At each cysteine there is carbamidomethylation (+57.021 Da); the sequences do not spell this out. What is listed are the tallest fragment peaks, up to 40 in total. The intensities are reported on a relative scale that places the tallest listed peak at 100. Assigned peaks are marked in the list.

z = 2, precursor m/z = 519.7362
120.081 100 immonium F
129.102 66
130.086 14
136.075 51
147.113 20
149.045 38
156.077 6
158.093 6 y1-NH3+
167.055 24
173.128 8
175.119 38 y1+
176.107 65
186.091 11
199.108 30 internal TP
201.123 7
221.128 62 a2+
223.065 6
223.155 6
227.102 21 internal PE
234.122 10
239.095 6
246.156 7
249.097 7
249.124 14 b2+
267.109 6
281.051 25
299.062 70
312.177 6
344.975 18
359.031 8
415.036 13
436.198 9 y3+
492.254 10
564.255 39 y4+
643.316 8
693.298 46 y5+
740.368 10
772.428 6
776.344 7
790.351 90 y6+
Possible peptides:
1. FTPEQCTR: 0.99
Mods: only the fixed ones | Formula: C43H67N13O15S | Mass error: -2.1 ppm | Bond coverage: 5 of 7 | Neutral mass: 1037.458 Da | Stretches of unproven order: F1-T2, C6-T7

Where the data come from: Protein cleavage by trypsin. Which instrument and fragmentation? Q Exactive HF and HCD.